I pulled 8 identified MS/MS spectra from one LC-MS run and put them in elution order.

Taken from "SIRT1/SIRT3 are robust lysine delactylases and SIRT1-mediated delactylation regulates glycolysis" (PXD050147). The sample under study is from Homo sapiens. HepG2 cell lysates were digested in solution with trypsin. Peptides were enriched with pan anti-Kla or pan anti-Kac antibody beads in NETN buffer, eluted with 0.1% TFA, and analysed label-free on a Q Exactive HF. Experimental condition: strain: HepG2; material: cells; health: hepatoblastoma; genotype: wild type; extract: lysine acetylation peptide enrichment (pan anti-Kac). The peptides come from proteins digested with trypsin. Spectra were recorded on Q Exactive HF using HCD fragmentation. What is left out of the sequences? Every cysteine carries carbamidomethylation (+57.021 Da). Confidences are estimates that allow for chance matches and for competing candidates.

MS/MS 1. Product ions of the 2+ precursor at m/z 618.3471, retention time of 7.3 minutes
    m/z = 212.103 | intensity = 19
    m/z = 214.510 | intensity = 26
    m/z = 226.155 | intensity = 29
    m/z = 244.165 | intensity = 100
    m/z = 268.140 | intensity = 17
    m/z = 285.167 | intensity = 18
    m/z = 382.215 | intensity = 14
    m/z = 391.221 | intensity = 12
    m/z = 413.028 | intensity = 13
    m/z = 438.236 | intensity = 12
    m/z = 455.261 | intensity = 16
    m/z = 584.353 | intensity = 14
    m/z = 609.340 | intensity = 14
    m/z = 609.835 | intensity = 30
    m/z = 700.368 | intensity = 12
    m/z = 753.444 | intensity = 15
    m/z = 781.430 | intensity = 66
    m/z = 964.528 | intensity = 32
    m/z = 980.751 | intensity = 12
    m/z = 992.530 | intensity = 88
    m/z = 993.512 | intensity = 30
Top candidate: QRPK[+42.0106]TQPNPK
Assignment confidence: 90%
Other candidates: none close
Fragment matches:
    m/z = 212.103 | intensity = 19 | id = PN internal
    m/z = 214.510 | intensity = 26 | id = n/a
    m/z = 226.155 | intensity = 29 | id = y2-H2O
    m/z = 244.165 | intensity = 100 | id = y2
    m/z = 268.140 | intensity = 17 | id = b2-NH3
    m/z = 285.167 | intensity = 18 | id = b2
    m/z = 382.215 | intensity = 14 | id = b3
    m/z = 391.221 | intensity = 12 | id = b6++
    m/z = 413.028 | intensity = 13 | id = n/a
    m/z = 438.236 | intensity = 12 | id = y4-NH3
    m/z = 455.261 | intensity = 16 | id = y4
    m/z = 584.353 | intensity = 14 | id = n/a
    m/z = 609.340 | intensity = 14 | id = precursor-H2O++
    m/z = 609.835 | intensity = 30 | id = precursor-NH3++
    m/z = 700.368 | intensity = 12 | id = n/a
    m/z = 753.444 | intensity = 15 | id = n/a
    m/z = 781.430 | intensity = 66 | id = b6
    m/z = 964.528 | intensity = 32 | id = a8
    m/z = 980.751 | intensity = 12 | id = n/a
    m/z = 992.530 | intensity = 88 | id = b8
    m/z = 993.512 | intensity = 30 | id = n/a

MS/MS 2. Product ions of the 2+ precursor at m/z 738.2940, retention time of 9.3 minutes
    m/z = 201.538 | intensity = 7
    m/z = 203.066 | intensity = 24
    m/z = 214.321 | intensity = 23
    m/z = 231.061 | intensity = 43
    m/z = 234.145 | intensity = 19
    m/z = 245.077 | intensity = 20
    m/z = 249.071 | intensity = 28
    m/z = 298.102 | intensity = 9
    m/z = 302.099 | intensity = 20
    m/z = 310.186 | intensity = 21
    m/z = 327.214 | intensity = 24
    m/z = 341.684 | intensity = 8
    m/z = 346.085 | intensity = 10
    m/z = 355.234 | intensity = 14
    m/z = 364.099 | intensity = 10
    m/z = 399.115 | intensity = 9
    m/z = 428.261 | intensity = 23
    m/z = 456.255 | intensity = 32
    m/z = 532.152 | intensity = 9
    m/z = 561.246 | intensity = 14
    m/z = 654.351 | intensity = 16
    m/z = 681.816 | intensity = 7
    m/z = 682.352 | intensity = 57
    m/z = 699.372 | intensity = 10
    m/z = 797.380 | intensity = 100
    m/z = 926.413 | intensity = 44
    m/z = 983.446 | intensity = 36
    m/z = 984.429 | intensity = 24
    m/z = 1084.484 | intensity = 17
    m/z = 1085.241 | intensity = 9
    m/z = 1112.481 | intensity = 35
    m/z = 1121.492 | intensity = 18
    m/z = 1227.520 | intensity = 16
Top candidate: K[+42.0106]REPEDEGEDDD
Assignment confidence: 98%
Other candidates: none close
Fragment matches:
    m/z = 201.538 | intensity = 7 | id = n/a
    m/z = 203.066 | intensity = 24 | id = n/a
    m/z = 214.321 | intensity = 23 | id = n/a
    m/z = 231.061 | intensity = 43 | id = y2-H2O
    m/z = 234.145 | intensity = 19 | id = n/a
    m/z = 245.077 | intensity = 20 | id = ED internal
    m/z = 249.071 | intensity = 28 | id = y2
    m/z = 298.102 | intensity = 9 | id = n/a
    m/z = 302.099 | intensity = 20 | id = DEG internal
    m/z = 310.186 | intensity = 21 | id = b2-NH3
    m/z = 327.214 | intensity = 24 | id = b2
    m/z = 341.684 | intensity = 8 | id = n/a
    m/z = 346.085 | intensity = 10 | id = y3-H2O
    m/z = 355.234 | intensity = 14 | id = n/a
    m/z = 364.099 | intensity = 10 | id = y3
    m/z = 399.115 | intensity = 9 | id = n/a
    m/z = 428.261 | intensity = 23 | id = a3
    m/z = 456.255 | intensity = 32 | id = b3
    m/z = 532.152 | intensity = 9 | id = y5-H2O
    m/z = 561.246 | intensity = 14 | id = n/a
    m/z = 654.351 | intensity = 16 | id = n/a
    m/z = 681.816 | intensity = 7 | id = n/a
    m/z = 682.352 | intensity = 57 | id = b5
    m/z = 699.372 | intensity = 10 | id = n/a
    m/z = 797.380 | intensity = 100 | id = b6
    m/z = 926.413 | intensity = 44 | id = b7
    m/z = 983.446 | intensity = 36 | id = b8
    m/z = 984.429 | intensity = 24 | id = n/a
    m/z = 1084.484 | intensity = 17 | id = a9
    m/z = 1085.241 | intensity = 9 | id = n/a
    m/z = 1112.481 | intensity = 35 | id = b9
    m/z = 1121.492 | intensity = 18 | id = n/a
    m/z = 1227.520 | intensity = 16 | id = b10

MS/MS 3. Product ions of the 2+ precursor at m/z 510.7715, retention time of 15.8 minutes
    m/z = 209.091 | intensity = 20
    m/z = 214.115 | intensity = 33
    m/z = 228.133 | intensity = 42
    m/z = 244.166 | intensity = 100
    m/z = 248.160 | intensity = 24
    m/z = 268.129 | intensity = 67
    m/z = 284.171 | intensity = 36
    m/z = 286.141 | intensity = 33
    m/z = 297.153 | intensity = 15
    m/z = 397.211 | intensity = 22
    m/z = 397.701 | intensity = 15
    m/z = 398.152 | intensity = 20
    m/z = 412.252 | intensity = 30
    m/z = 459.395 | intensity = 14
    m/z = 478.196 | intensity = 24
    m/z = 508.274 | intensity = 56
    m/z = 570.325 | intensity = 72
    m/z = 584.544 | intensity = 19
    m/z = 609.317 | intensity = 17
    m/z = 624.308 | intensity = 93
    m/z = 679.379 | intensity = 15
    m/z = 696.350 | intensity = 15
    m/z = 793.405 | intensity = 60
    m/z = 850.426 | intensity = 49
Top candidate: K[+42.0106]GPSTPYTK
Assignment confidence: 98%
Other candidates: none close
Fragment matches:
    m/z = 209.091 | intensity = 20 | id = n/a
    m/z = 214.115 | intensity = 33 | id = n/a
    m/z = 228.133 | intensity = 42 | id = b2
    m/z = 244.166 | intensity = 100 | id = n/a
    m/z = 248.160 | intensity = 24 | id = y2
    m/z = 268.129 | intensity = 67 | id = PST-H2O internal
    m/z = 284.171 | intensity = 36 | id = n/a
    m/z = 286.141 | intensity = 33 | id = PST internal
    m/z = 297.153 | intensity = 15 | id = n/a
    m/z = 397.211 | intensity = 22 | id = n/a
    m/z = 397.701 | intensity = 15 | id = n/a
    m/z = 398.152 | intensity = 20 | id = n/a
    m/z = 412.252 | intensity = 30 | id = n/a
    m/z = 459.395 | intensity = 14 | id = n/a
    m/z = 478.196 | intensity = 24 | id = n/a
    m/z = 508.274 | intensity = 56 | id = y4
    m/z = 570.325 | intensity = 72 | id = n/a
    m/z = 584.544 | intensity = 19 | id = n/a
    m/z = 609.317 | intensity = 17 | id = y5
    m/z = 624.308 | intensity = 93 | id = n/a
    m/z = 679.379 | intensity = 15 | id = n/a
    m/z = 696.350 | intensity = 15 | id = y6
    m/z = 793.405 | intensity = 60 | id = y7
    m/z = 850.426 | intensity = 49 | id = y8

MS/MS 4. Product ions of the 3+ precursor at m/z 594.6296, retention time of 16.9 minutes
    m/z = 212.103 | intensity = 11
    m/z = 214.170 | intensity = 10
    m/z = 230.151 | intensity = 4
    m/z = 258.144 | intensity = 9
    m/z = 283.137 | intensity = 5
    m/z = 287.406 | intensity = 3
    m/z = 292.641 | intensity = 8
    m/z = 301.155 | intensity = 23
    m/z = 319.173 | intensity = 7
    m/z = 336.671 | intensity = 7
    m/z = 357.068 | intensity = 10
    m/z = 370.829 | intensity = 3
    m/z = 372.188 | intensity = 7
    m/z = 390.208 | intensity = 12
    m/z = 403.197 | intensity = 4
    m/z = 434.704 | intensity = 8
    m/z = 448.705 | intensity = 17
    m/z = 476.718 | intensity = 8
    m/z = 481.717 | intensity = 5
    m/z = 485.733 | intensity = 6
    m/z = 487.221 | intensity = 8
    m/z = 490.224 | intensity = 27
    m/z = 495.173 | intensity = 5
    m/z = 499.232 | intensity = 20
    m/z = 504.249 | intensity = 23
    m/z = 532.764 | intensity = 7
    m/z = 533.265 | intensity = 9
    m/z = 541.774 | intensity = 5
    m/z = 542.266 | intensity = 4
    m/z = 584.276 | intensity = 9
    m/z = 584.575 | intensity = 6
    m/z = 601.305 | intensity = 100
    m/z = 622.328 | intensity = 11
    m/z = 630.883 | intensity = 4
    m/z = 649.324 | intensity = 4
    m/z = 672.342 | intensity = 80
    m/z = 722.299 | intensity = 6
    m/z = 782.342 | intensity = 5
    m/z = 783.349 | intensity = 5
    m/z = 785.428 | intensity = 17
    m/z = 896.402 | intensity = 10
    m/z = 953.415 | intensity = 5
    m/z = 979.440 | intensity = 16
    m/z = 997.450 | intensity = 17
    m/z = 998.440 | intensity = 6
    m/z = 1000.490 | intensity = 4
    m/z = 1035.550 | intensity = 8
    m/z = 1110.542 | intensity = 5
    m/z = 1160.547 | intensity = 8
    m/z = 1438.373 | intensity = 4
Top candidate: K[+42.0106]SNIHCNTIAPNAGSR
Assignment confidence: 98%
Other candidates: none close
Fragment matches:
    m/z = 212.103 | intensity = 11 | id = PN internal
    m/z = 214.170 | intensity = 10 | id = n/a
    m/z = 230.151 | intensity = 4 | id = a2
    m/z = 258.144 | intensity = 9 | id = b2
    m/z = 283.137 | intensity = 5 | id = APN internal
    m/z = 287.406 | intensity = 3 | id = n/a
    m/z = 292.641 | intensity = 8 | id = y6-NH3++
    m/z = 301.155 | intensity = 23 | id = y6++
    m/z = 319.173 | intensity = 7 | id = y3
    m/z = 336.671 | intensity = 7 | id = y7++
    m/z = 357.068 | intensity = 10 | id = n/a
    m/z = 370.829 | intensity = 3 | id = n/a
    m/z = 372.188 | intensity = 7 | id = b3
    m/z = 390.208 | intensity = 12 | id = y4
    m/z = 403.197 | intensity = 4 | id = n/a
    m/z = 434.704 | intensity = 8 | id = n/a
    m/z = 448.705 | intensity = 17 | id = b7++
    m/z = 476.718 | intensity = 8 | id = n/a
    m/z = 481.717 | intensity = 5 | id = n/a
    m/z = 485.733 | intensity = 6 | id = n/a
    m/z = 487.221 | intensity = 8 | id = y5-NH3
    m/z = 490.224 | intensity = 27 | id = b8-H2O++
    m/z = 495.173 | intensity = 5 | id = n/a
    m/z = 499.232 | intensity = 20 | id = b8++
    m/z = 504.249 | intensity = 23 | id = y5
    m/z = 532.764 | intensity = 7 | id = n/a
    m/z = 533.265 | intensity = 9 | id = n/a
    m/z = 541.774 | intensity = 5 | id = n/a
    m/z = 542.266 | intensity = 4 | id = n/a
    m/z = 584.276 | intensity = 9 | id = y6-NH3
    m/z = 584.575 | intensity = 6 | id = n/a
    m/z = 601.305 | intensity = 100 | id = y6
    m/z = 622.328 | intensity = 11 | id = b5
    m/z = 630.883 | intensity = 4 | id = n/a
    m/z = 649.324 | intensity = 4 | id = n/a
    m/z = 672.342 | intensity = 80 | id = y7
    m/z = 722.299 | intensity = 6 | id = n/a
    m/z = 782.342 | intensity = 5 | id = n/a
    m/z = 783.349 | intensity = 5 | id = n/a
    m/z = 785.428 | intensity = 17 | id = y8
    m/z = 896.402 | intensity = 10 | id = b7
    m/z = 953.415 | intensity = 5 | id = n/a
    m/z = 979.440 | intensity = 16 | id = b8-H2O
    m/z = 997.450 | intensity = 17 | id = b8
    m/z = 998.440 | intensity = 6 | id = n/a
    m/z = 1000.490 | intensity = 4 | id = n/a
    m/z = 1035.550 | intensity = 8 | id = n/a
    m/z = 1110.542 | intensity = 5 | id = b9
    m/z = 1160.547 | intensity = 8 | id = y11
    m/z = 1438.373 | intensity = 4 | id = n/a

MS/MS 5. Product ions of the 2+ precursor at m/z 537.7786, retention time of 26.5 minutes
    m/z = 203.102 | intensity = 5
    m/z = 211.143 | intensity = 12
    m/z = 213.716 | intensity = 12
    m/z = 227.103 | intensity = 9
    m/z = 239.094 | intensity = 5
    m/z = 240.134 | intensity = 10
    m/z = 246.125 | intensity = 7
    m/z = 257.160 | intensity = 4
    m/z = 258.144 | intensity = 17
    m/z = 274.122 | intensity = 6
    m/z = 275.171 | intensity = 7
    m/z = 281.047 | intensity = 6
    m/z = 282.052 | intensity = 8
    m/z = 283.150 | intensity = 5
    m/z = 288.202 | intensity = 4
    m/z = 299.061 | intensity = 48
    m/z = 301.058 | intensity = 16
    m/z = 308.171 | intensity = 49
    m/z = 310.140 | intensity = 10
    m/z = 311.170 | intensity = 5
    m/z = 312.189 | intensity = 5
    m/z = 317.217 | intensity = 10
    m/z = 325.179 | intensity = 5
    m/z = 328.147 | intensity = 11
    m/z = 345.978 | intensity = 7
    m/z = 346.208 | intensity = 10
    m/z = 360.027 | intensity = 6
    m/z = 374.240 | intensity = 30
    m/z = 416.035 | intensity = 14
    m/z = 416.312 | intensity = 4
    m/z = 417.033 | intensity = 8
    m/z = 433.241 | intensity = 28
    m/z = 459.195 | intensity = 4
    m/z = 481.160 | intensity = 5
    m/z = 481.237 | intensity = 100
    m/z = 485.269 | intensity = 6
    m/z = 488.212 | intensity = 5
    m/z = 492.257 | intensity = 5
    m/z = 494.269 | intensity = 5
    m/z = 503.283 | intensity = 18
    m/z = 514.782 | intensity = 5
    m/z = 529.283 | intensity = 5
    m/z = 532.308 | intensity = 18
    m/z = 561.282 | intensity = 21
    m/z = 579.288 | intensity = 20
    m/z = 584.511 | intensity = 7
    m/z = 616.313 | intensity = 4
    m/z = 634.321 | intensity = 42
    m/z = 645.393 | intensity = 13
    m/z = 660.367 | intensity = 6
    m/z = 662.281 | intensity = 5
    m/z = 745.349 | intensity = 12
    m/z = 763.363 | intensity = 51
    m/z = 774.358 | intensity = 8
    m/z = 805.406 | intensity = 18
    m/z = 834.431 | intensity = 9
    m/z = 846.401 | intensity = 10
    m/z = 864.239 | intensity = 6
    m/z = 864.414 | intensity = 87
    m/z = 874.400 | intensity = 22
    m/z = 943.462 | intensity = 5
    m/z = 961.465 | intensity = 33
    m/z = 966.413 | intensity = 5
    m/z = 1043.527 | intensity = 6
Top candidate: LPTEMEGK[+42.0106]K
Assignment confidence: 90%
Other candidates: LPTEMEGKK[+42.0106], probability 5%
Fragment matches, taking the likeliest candidate:
    m/z = 203.102 | intensity = 5 | id = n/a
    m/z = 211.143 | intensity = 12 | id = b2
    m/z = 213.716 | intensity = 12 | id = n/a
    m/z = 227.103 | intensity = 9 | id = n/a
    m/z = 239.094 | intensity = 5 | id = n/a
    m/z = 240.134 | intensity = 10 | id = n/a
    m/z = 246.125 | intensity = 7 | id = n/a
    m/z = 257.160 | intensity = 4 | id = n/a
    m/z = 258.144 | intensity = 17 | id = n/a
    m/z = 274.122 | intensity = 6 | id = n/a
    m/z = 275.171 | intensity = 7 | id = n/a
    m/z = 281.047 | intensity = 6 | id = n/a
    m/z = 282.052 | intensity = 8 | id = n/a
    m/z = 283.150 | intensity = 5 | id = n/a
    m/z = 288.202 | intensity = 4 | id = n/a
    m/z = 299.061 | intensity = 48 | id = n/a
    m/z = 301.058 | intensity = 16 | id = n/a
    m/z = 308.171 | intensity = 49 | id = n/a
    m/z = 310.140 | intensity = 10 | id = PTE-H2O internal
    m/z = 311.170 | intensity = 5 | id = n/a
    m/z = 312.189 | intensity = 5 | id = b3
    m/z = 317.217 | intensity = 10 | id = y2
    m/z = 325.179 | intensity = 5 | id = n/a
    m/z = 328.147 | intensity = 11 | id = PTE internal
    m/z = 345.978 | intensity = 7 | id = n/a
    m/z = 346.208 | intensity = 10 | id = n/a
    m/z = 360.027 | intensity = 6 | id = n/a
    m/z = 374.240 | intensity = 30 | id = y3
    m/z = 416.035 | intensity = 14 | id = n/a
    m/z = 416.312 | intensity = 4 | id = n/a
    m/z = 417.033 | intensity = 8 | id = n/a
    m/z = 433.241 | intensity = 28 | id = n/a
    m/z = 459.195 | intensity = 4 | id = n/a
    m/z = 481.160 | intensity = 5 | id = n/a
    m/z = 481.237 | intensity = 100 | id = y8++
    m/z = 485.269 | intensity = 6 | id = y4-H2O
    m/z = 488.212 | intensity = 5 | id = n/a
    m/z = 492.257 | intensity = 5 | id = n/a
    m/z = 494.269 | intensity = 5 | id = n/a
    m/z = 503.283 | intensity = 18 | id = y4
    m/z = 514.782 | intensity = 5 | id = n/a
    m/z = 529.283 | intensity = 5 | id = n/a
    m/z = 532.308 | intensity = 18 | id = n/a
    m/z = 561.282 | intensity = 21 | id = n/a
    m/z = 579.288 | intensity = 20 | id = n/a
    m/z = 584.511 | intensity = 7 | id = n/a
    m/z = 616.313 | intensity = 4 | id = y5-H2O
    m/z = 634.321 | intensity = 42 | id = y5
    m/z = 645.393 | intensity = 13 | id = n/a
    m/z = 660.367 | intensity = 6 | id = n/a
    m/z = 662.281 | intensity = 5 | id = n/a
    m/z = 745.349 | intensity = 12 | id = y6-H2O
    m/z = 763.363 | intensity = 51 | id = y6
    m/z = 774.358 | intensity = 8 | id = n/a
    m/z = 805.406 | intensity = 18 | id = n/a
    m/z = 834.431 | intensity = 9 | id = n/a
    m/z = 846.401 | intensity = 10 | id = y7-H2O
    m/z = 864.239 | intensity = 6 | id = n/a
    m/z = 864.414 | intensity = 87 | id = y7
    m/z = 874.400 | intensity = 22 | id = n/a
    m/z = 943.462 | intensity = 5 | id = y8-H2O
    m/z = 961.465 | intensity = 33 | id = y8
    m/z = 966.413 | intensity = 5 | id = n/a
    m/z = 1043.527 | intensity = 6 | id = n/a

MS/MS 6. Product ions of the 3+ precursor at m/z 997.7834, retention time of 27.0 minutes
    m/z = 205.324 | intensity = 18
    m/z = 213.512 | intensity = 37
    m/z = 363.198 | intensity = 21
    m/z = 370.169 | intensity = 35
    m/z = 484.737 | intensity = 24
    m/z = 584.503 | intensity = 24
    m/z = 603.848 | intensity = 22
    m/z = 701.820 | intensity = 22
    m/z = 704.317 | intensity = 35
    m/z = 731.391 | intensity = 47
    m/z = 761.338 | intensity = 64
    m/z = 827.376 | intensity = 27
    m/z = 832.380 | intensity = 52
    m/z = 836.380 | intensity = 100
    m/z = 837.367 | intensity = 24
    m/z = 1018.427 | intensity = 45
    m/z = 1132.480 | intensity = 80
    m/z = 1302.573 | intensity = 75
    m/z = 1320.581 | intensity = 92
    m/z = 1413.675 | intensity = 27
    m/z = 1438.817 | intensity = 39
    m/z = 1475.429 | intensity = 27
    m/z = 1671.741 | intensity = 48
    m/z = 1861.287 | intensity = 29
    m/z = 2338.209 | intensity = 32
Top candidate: GPPHSK[+42.0106]SGGGTGEEPGSQGLNGEAGPEDSTR
Assignment confidence: 90%
Other candidates: none close
Fragment matches:
    m/z = 205.324 | intensity = 18 | id = n/a
    m/z = 213.512 | intensity = 37 | id = n/a
    m/z = 363.198 | intensity = 21 | id = y3
    m/z = 370.169 | intensity = 35 | id = PGSQ internal
    m/z = 484.737 | intensity = 24 | id = n/a
    m/z = 584.503 | intensity = 24 | id = n/a
    m/z = 603.848 | intensity = 22 | id = n/a
    m/z = 701.820 | intensity = 22 | id = n/a
    m/z = 704.317 | intensity = 35 | id = y6
    m/z = 731.391 | intensity = 47 | id = n/a
    m/z = 761.338 | intensity = 64 | id = y7
    m/z = 827.376 | intensity = 27 | id = y17-H2O++
    m/z = 832.380 | intensity = 52 | id = y8
    m/z = 836.380 | intensity = 100 | id = y17++
    m/z = 837.367 | intensity = 24 | id = n/a
    m/z = 1018.427 | intensity = 45 | id = y10
    m/z = 1132.480 | intensity = 80 | id = y11
    m/z = 1302.573 | intensity = 75 | id = y13
    m/z = 1320.581 | intensity = 92 | id = b14
    m/z = 1413.675 | intensity = 27 | id = n/a
    m/z = 1438.817 | intensity = 39 | id = n/a
    m/z = 1475.429 | intensity = 27 | id = n/a
    m/z = 1671.741 | intensity = 48 | id = y17
    m/z = 1861.287 | intensity = 29 | id = n/a
    m/z = 2338.209 | intensity = 32 | id = n/a

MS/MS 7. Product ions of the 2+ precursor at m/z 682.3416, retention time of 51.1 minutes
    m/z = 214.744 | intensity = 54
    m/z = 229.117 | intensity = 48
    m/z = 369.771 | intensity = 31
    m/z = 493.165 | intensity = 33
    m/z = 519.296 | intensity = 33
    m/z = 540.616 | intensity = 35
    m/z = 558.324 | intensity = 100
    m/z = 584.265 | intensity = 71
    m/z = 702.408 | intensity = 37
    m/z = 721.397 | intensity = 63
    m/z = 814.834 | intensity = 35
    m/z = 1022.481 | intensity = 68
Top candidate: LDLGEDYPSGK[+42.0106]K
Assignment confidence: 85%
Other candidates: anything else, probability 15%
Fragment matches:
    m/z = 214.744 | intensity = 54 | id = n/a
    m/z = 229.117 | intensity = 48 | id = b2
    m/z = 369.771 | intensity = 31 | id = n/a
    m/z = 493.165 | intensity = 33 | id = n/a
    m/z = 519.296 | intensity = 33 | id = n/a
    m/z = 540.616 | intensity = 35 | id = n/a
    m/z = 558.324 | intensity = 100 | id = y5
    m/z = 584.265 | intensity = 71 | id = n/a
    m/z = 702.408 | intensity = 37 | id = n/a
    m/z = 721.397 | intensity = 63 | id = y6
    m/z = 814.834 | intensity = 35 | id = n/a
    m/z = 1022.481 | intensity = 68 | id = y9

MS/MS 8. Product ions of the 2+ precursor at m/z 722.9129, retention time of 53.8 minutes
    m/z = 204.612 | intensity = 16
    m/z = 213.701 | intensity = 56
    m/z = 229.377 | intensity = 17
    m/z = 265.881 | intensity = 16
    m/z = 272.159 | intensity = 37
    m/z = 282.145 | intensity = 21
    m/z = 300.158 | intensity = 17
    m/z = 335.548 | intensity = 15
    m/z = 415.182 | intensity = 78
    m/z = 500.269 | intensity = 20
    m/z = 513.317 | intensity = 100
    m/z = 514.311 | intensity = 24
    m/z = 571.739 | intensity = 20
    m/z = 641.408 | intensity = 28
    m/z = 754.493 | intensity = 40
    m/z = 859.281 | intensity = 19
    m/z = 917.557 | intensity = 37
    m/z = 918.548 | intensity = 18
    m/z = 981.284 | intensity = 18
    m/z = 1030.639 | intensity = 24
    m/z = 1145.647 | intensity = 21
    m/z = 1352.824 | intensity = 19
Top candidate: K[+42.0106]EDLYLKPIQR
Assignment confidence: 99%
Other candidates: none close
Fragment matches:
    m/z = 204.612 | intensity = 16 | id = n/a
    m/z = 213.701 | intensity = 56 | id = n/a
    m/z = 229.377 | intensity = 17 | id = n/a
    m/z = 265.881 | intensity = 16 | id = n/a
    m/z = 272.159 | intensity = 37 | id = a2
    m/z = 282.145 | intensity = 21 | id = b2-H2O
    m/z = 300.158 | intensity = 17 | id = b2
    m/z = 335.548 | intensity = 15 | id = n/a
    m/z = 415.182 | intensity = 78 | id = b3
    m/z = 500.269 | intensity = 20 | id = n/a
    m/z = 513.317 | intensity = 100 | id = y4
    m/z = 514.311 | intensity = 24 | id = n/a
    m/z = 571.739 | intensity = 20 | id = n/a
    m/z = 641.408 | intensity = 28 | id = y5
    m/z = 754.493 | intensity = 40 | id = y6
    m/z = 859.281 | intensity = 19 | id = n/a
    m/z = 917.557 | intensity = 37 | id = y7
    m/z = 918.548 | intensity = 18 | id = n/a
    m/z = 981.284 | intensity = 18 | id = n/a
    m/z = 1030.639 | intensity = 24 | id = y8
    m/z = 1145.647 | intensity = 21 | id = n/a
    m/z = 1352.824 | intensity = 19 | id = n/a